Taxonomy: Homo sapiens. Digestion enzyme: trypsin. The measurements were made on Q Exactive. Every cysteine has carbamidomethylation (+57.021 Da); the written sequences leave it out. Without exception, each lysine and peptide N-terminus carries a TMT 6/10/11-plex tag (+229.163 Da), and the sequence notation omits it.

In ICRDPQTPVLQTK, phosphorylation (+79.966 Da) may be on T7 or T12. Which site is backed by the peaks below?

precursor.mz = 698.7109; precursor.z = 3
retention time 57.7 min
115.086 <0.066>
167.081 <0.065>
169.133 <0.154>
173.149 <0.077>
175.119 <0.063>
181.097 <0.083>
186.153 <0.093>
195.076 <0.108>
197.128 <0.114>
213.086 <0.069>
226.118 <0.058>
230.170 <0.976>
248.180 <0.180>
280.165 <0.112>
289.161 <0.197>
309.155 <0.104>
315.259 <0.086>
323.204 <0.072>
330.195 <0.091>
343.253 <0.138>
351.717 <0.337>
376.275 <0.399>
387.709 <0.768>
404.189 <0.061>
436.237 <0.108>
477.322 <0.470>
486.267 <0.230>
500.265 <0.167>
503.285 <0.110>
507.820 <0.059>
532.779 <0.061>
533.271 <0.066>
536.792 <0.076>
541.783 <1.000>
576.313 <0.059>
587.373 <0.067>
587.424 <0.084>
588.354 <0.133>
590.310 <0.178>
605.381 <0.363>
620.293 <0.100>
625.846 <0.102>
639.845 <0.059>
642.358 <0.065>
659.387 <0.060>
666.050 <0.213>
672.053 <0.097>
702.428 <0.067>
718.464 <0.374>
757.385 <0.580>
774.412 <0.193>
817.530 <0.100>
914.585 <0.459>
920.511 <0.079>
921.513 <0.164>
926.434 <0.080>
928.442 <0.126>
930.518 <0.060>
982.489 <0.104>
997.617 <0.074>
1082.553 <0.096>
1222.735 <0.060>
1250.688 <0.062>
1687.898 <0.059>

The modification is on T7: ICRDPQT(+79.97)PVLQTK. Modification at T7 explains y2 at 477.322, y4 at 718.464 and y6 at 914.585; modification at T12 does not.

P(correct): 0.99
Identified fragments:
169.133 → int(PV-CO)
197.128 → int(PV)
213.086 → int(DP)
226.118 → int(PQ)
230.170 → cleaved tag
315.259 → a1
330.195 → b3^2
343.253 → b1
376.275 → y1
387.709 → b4^2
436.237 → b5^2
477.322 → y2
500.265 → b6^2
503.285 → b2
541.783 → b7-H3PO4^2
587.373 → y3-H2O
588.354 → y3-NH3
590.310 → b8-H3PO4^2
605.381 → y3
639.845 → b9-H3PO4^2
642.358 → b3-NH3
659.387 → b3
666.050 → parent-H3PO4^3
718.464 → y4
757.385 → b4-NH3
774.412 → b4
817.530 → y5
914.585 → y6
982.489 → b6-NH3
997.617 → y7-H3PO4
1082.553 → b7-H3PO4
1222.735 → y9-H3PO4